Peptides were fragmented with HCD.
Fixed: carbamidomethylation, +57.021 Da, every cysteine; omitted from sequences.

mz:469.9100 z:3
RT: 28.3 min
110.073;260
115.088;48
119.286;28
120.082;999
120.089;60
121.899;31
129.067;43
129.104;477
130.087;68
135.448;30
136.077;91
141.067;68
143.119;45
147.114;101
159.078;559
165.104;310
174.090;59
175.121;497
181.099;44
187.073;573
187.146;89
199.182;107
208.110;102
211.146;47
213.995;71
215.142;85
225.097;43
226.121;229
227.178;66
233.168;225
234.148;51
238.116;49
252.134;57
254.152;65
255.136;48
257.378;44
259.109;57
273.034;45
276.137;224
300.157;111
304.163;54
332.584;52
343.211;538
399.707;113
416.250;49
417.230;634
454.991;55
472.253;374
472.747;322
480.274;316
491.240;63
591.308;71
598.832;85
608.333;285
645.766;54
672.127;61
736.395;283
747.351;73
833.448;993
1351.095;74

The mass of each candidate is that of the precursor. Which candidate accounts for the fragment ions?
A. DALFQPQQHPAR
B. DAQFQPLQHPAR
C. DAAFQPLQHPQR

Option A.

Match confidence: fairly confident, 90%
Annotated peaks: 110.073 imm H; 120.082 imm F; 159.078 a(2); 175.121 y(1); 187.073 b(2); 226.121 internal QP; 276.137 internal FQ; 300.157 b(3); 343.211 y(3); 417.230 y(7)++; 472.747 y(8)-NH3++; 480.274 y(4); 491.240 internal PQQH; 591.308 y(5)-NH3; 608.333 y(5); 736.395 y(6); 833.448 y(7)